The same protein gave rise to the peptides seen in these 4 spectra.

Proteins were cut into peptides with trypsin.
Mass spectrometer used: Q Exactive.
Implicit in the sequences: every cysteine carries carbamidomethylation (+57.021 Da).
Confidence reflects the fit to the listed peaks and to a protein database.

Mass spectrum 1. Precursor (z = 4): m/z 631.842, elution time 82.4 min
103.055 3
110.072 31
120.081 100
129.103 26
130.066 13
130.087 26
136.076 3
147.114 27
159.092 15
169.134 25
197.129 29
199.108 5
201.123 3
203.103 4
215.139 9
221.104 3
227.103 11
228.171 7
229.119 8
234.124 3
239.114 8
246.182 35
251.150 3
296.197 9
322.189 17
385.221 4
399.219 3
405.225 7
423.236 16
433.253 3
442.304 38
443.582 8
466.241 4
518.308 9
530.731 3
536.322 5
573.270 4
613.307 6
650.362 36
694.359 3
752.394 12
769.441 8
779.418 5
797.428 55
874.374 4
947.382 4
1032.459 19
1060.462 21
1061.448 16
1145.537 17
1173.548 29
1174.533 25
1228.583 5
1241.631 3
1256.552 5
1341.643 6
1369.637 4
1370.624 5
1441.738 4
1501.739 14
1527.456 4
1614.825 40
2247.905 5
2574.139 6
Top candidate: AIHTLNFILDEMDRNWLPVVK (prob. 0.99)
Fragment matches: [(147.114, "y1"), (246.182, "y2"), (442.304, "y4"), (1501.739, "y12"), (1614.825, "y13"), (322.189, "b3"), (423.236, "b4"), (536.322, "b5"), (650.362, "b6"), (797.428, "b7"), (399.219, "b7^2"), (129.103, "y1-H2O"), (130.087, "y1-NH3"), (228.171, "y2-H2O"), (405.225, "b4-H2O"), (518.308, "b5-H2O"), (779.418, "b7-H2O"), (769.441, "a7"), (169.134, "internal-PV-CO"), (197.129, "internal-PV"), (201.123, "internal-LD-CO"), (215.139, "internal-TL"), (221.104, "internal-HT-H2O"), (229.119, "internal-LD"), (239.114, "internal-HT"), (251.150, "internal-IH"), (296.197, "internal-PVV"), (466.241, "internal-HTLN"), (110.072, "imm(H)"), (120.081, "imm(F)"), (159.092, "imm(W)")]

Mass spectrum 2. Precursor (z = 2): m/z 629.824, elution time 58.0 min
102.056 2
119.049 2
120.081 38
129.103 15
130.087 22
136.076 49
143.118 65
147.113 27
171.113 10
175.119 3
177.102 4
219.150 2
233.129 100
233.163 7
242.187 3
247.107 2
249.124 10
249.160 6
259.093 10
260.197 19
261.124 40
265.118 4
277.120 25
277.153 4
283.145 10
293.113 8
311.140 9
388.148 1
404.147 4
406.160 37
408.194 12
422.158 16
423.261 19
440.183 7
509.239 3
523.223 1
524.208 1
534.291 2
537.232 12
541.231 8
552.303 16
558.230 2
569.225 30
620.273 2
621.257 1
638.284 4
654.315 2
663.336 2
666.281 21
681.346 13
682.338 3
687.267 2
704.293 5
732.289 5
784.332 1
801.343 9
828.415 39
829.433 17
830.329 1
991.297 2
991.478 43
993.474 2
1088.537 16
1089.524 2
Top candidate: AVPYFEEYIK (prob. 0.99)
Fragment matches: [(147.113, "y1"), (260.197, "y2"), (423.261, "y3"), (552.303, "y4"), (681.346, "y5"), (828.415, "y6"), (991.478, "y7"), (1088.537, "y8"), (171.113, "b2"), (129.103, "y1-H2O"), (130.087, "y1-NH3"), (242.187, "y2-H2O"), (534.291, "y4-H2O"), (663.336, "y5-H2O"), (143.118, "a2"), (233.129, "internal-PY-CO"), (249.124, "internal-FE-CO"), (249.160, "internal-YI-CO"), (259.093, "internal-EE"), (261.124, "internal-PY"), (265.118, "internal-EY-CO"), (277.120, "internal-FE"), (277.153, "internal-YI"), (283.145, "internal-YF-CO"), (293.113, "internal-EY"), (311.140, "internal-YF"), (388.148, "internal-FEE-H2O"), (404.147, "internal-EEY-H2O"), (406.160, "internal-FEE"), (408.194, "internal-PYF"), (422.158, "internal-EEY"), (440.183, "internal-YFE"), (537.232, "internal-PYFE"), (569.225, "internal-YFEE"), (666.281, "internal-PYFEE"), (102.056, "imm(E)"), (120.081, "imm(F)"), (136.076, "imm(Y)")]

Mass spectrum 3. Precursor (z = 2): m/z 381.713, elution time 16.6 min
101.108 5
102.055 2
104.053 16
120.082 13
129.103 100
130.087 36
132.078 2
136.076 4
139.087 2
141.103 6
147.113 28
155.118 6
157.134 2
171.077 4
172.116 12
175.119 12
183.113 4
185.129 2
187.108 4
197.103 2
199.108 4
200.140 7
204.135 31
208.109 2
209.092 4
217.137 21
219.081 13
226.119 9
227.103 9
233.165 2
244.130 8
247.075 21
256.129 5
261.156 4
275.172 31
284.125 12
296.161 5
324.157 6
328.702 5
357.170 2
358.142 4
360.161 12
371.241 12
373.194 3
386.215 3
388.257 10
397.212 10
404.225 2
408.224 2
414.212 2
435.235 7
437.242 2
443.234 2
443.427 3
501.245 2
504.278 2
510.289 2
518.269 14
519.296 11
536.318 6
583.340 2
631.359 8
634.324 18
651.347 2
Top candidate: KDMLAGK (prob. 0.99)
Fragment matches: [(147.113, "y1"), (204.135, "y2"), (275.172, "y3"), (388.257, "y4"), (519.296, "y5"), (634.324, "y6"), (244.130, "b2"), (129.103, "y1-H2O"), (130.087, "y1-NH3"), (187.108, "y2-NH3"), (226.119, "b2-H2O"), (227.103, "b2-NH3"), (358.142, "b3-NH3"), (101.108, "a1"), (360.161, "internal-DML"), (373.194, "internal-MLAG"), (104.053, "imm(M)")]

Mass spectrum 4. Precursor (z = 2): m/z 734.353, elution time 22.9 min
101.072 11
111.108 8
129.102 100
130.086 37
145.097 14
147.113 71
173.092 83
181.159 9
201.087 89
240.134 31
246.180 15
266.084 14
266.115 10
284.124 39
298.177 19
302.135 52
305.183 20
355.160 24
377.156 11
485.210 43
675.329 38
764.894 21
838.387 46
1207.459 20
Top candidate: AETAEKYGEDQVK (prob. 0.99)
Fragment matches: [(147.113, "y1"), (246.180, "y2"), (675.329, "y6"), (838.387, "y7"), (201.087, "b2"), (302.135, "b3"), (129.102, "y1-H2O"), (130.086, "y1-NH3"), (284.124, "b3-H2O"), (355.160, "b4-H2O"), (173.092, "a2"), (101.072, "imm(Q)")]

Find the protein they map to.
2,3-bisphosphoglycerate-dependent phosphoglycerate mutase (gpmA, A0A0B7GTS8, Treponema phagedenis).

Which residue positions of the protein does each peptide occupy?
AIHTLNFILDEMDRNWLPVVK (60-80), AETAEKYGEDQVK (98-110), AVPYFEEYIK (158-167), KDMLAGK (168-174).

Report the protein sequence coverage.
Of the 247 residues in the protein, the peptides cover 51, or 21%.